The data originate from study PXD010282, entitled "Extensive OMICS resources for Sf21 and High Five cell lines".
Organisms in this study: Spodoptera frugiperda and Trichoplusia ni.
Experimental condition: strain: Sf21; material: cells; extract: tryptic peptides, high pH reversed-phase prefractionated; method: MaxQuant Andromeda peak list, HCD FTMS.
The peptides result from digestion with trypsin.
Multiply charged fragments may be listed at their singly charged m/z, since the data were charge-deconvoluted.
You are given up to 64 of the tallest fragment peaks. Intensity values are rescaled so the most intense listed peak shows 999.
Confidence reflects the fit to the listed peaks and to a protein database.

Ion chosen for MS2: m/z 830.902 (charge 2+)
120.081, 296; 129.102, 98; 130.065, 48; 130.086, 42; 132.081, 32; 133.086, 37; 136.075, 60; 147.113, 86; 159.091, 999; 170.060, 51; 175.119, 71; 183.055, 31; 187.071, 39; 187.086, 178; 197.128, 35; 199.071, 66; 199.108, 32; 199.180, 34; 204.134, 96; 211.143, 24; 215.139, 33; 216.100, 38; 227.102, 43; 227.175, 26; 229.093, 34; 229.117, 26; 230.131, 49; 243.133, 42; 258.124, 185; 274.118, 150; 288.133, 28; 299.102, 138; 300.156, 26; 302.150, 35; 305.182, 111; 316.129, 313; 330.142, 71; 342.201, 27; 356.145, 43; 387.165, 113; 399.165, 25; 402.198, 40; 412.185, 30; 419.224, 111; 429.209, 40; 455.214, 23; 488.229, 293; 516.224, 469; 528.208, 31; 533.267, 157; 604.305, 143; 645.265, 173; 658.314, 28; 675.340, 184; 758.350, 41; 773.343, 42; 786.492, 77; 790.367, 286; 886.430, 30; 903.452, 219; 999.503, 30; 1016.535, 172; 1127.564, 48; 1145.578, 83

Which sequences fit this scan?
(pyro)-QFAWELLDAANNTGK (confidence 0.99)

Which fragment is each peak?
immonium F 120.081, y1-H2O+ 129.102, y1-NH3+ 130.086, y1+ 147.113, immonium W 159.091, internal DA 187.071, internal LL-CO 199.180, y2+ 204.134, internal EL-CO 215.139, internal NT 216.100, internal LL 227.175, internal NN 229.093, internal LD 229.117, internal EL 243.133, internal AW 258.124, internal WE-CO 288.133, internal LDA 300.156, a3+ 302.150, y3+ 305.182, internal WE 316.129, b3+ 330.142, internal LLD 342.201, internal AWE 387.165, y4-NH3+ 402.198, y4+ 419.224, a4+ 488.229, b4+ 516.224, y5+ 533.267, y6+ 604.305, b5+ 645.265, y7-NH3+ 658.314, y7+ 675.340, b6+ 758.350, y8-NH3+ 773.343, y8+ 790.367, y9-NH3+ 886.430, y9+ 903.452, y10-NH3+ 999.503, y10+ 1016.535, y11-H2O+ 1127.564, y11+ 1145.578

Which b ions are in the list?
b3, b4, b5 and b6.